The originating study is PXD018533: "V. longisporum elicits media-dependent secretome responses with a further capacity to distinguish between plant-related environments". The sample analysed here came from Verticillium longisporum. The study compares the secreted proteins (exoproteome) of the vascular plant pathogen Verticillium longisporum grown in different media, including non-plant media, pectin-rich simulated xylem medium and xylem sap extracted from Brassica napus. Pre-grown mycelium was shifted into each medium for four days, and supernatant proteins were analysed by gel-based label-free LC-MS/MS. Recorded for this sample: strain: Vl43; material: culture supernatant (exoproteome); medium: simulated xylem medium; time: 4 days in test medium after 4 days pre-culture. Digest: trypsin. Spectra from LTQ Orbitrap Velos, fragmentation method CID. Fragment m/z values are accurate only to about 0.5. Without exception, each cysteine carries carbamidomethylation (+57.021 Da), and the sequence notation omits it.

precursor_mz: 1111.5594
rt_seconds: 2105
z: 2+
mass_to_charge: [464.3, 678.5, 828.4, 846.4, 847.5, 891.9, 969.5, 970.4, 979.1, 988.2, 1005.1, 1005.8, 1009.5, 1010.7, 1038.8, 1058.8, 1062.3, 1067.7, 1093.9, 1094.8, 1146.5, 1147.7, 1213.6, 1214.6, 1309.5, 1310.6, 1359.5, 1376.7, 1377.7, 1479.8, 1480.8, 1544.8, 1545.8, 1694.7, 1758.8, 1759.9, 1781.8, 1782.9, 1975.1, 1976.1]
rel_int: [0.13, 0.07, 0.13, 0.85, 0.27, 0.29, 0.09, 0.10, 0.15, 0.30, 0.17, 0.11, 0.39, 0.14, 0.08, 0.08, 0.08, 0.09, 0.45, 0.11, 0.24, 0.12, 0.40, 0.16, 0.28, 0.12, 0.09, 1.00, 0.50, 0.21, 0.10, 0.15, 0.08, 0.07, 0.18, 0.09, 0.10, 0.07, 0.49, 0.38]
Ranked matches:
1. VNAGVSSQGLYHYPATITDTK: 0.99
Elemental formula: C98H152N26O33
Precursor error: +1.2 ppm
Intensity explained: 87%
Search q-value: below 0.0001
Neutral mass: 2221.104 Da
Order not shown by the fragments: G4-V5, S7-Q8, G9-L10, P14-A15, T16-I17, T18-D19
Annotation: 464.3 is y_4 | 678.5 is y_6 | 828.4 is y_8-H2O | 846.4 is y_8 | 847.5 is y_8 13C | 891.9 is y_16 2+ | 969.5 is y_18 2+ | 979.1 is b_19-H2O 2+ | 988.2 is b_19 2+ | 1005.1 is y_19 2+ | 1009.5 is y_9 | 1010.7 is y_9 13C | 1038.8 is b_20 2+ | 1062.3 is y_20 2+ | 1146.5 is y_10 | 1213.6 is b_12 | 1214.6 is b_12 13C | 1309.5 is y_11 | 1310.6 is y_11 13C | 1376.7 is b_13 | 1377.7 is b_13 13C | 1479.8 is y_13 | 1480.8 is y_13 13C | 1544.8 is b_15 | 1545.8 is b_15 13C | 1694.7 is y_15 | 1758.8 is b_17 | 1759.9 is b_17 13C | 1781.8 is y_16 | 1782.9 is y_16 13C | 1975.1 is b_19 | 1976.1 is b_19 13C